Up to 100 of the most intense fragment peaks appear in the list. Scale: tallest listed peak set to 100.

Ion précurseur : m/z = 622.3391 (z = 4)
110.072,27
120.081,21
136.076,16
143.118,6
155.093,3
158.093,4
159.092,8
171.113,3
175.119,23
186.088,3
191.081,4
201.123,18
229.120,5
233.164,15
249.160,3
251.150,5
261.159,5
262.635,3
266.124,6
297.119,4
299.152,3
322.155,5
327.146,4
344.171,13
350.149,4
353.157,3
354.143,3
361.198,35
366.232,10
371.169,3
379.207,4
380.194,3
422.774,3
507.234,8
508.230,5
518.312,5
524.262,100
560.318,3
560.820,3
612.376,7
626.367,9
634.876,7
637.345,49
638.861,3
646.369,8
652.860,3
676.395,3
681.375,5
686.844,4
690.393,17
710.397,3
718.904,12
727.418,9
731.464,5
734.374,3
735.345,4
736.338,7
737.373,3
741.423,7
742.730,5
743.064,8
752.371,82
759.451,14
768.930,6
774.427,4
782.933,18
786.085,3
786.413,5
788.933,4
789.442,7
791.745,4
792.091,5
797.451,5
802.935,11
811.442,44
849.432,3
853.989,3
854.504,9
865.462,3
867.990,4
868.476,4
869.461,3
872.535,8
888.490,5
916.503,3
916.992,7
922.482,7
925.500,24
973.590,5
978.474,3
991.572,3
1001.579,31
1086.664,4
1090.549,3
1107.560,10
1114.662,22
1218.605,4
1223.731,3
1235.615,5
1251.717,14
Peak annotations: H immonium (110.07); F immonium (120.08); Y immonium (136.08); int. GL-CO (143.12); y1-NH3 (158.09); W immonium (159.09); int. GL (171.11); y1 (175.12); int. QG (186.09); int. LD-CO (201.12); int. LD (229.12); a2 (233.16); int. LH (251.15); b2 (261.16); y3^2 (262.64); int. HQ (266.12); int. YW-CO (322.16); y2-NH3 (344.17); int. YW (350.15); y2 (361.20); int. QGQG (371.17); int. LHQ (379.21); int. ELH (380.19); y3-NH3 (507.23); b4 (518.31); y3 (524.26); b10^2 (626.37); y4 (637.35); b5 (646.37); y11^2 (686.84); b11^2 (690.39); b12-NH3^2 (710.40); b12^2 (718.90); y5-NH3 (735.35); y18^3 (742.73); y18^3 isotope (743.06); y5 (752.37); b6 (759.45); b13-NH3^2 (774.43); b13^2 (782.93); b14-NH3^2 (802.94); b14^2 (811.44); y6 (865.46); b15^2 (867.99); b7 (872.54); b16-H2O^2 (916.50); b16-NH3^2 (916.99); y7 (922.48); b16^2 (925.50); a8 (973.59); b8 (1001.58); a9 (1086.66); y9 (1107.56); b9 (1114.66); a10 (1223.73); y10 (1235.62); b10 (1251.72)
Suggested sequence: LFTRQLLELHQGQGLDIYWR 0.99
Theoretical neutral mass: 2485.3230 Da
Mass error: +1.7 ppm
Intensity explained: 80%
Protein's organism: Homo sapiens
Measured neutral mass: 2485.327 Da

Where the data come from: organism=Homo sapiens. Protease used: trypsin. Acquired with HCD fragmentation.